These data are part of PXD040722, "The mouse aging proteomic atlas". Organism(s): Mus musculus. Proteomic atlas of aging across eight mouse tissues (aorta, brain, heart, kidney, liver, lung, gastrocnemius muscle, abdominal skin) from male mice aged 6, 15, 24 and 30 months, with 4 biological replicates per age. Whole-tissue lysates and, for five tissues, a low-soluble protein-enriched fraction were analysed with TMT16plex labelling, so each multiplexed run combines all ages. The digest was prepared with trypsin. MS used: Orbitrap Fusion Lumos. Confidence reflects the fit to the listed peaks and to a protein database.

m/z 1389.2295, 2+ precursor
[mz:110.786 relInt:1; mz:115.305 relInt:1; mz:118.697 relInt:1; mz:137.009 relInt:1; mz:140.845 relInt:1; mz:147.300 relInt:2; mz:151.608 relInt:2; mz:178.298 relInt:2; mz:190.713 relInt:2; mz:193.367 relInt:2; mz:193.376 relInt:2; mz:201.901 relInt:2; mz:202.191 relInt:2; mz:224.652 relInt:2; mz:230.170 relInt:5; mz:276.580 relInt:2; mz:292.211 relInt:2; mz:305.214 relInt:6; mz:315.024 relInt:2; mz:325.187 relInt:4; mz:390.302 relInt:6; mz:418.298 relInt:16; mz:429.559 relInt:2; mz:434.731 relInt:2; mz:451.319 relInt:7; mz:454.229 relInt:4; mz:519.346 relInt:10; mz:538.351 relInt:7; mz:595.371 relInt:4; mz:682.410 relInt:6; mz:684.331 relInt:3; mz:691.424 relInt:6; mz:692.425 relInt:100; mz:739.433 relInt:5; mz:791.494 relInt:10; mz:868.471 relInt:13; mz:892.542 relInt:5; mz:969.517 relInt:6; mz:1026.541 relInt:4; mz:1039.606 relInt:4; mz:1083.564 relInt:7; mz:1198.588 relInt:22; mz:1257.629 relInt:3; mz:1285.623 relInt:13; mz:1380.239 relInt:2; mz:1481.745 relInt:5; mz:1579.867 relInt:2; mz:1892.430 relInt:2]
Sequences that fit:
  (tmtpro)-ITYGETGGN(deam)SPVQEFTVPGSK(tmtpro) | 99%
Molecular formula: C111[13C]14H195N25[15N]4O41
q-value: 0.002
Organism: Mus musculus
Observed mass: 2776.444 Da
Order not shown by the fragments: P11-V12, Q13-E14
Peaks accounted for: 692.425 y4, 1198.588 b9, 418.298 b1, 1285.623 b10, 868.471 b5, 519.346 b2, 791.494 y5, 451.319 y1, 1083.564 b8, 538.351 y2, 969.517 b6, 305.214 intact tag, 390.302 a1, 682.410 b3, 892.542 y6, 739.433 b4, 1481.745 b12, 1026.541 b7, 1039.606 y7, 595.371 y3, 325.187 int PVQ, 454.229 int PVQE, 1257.629 a10, 1579.867 y12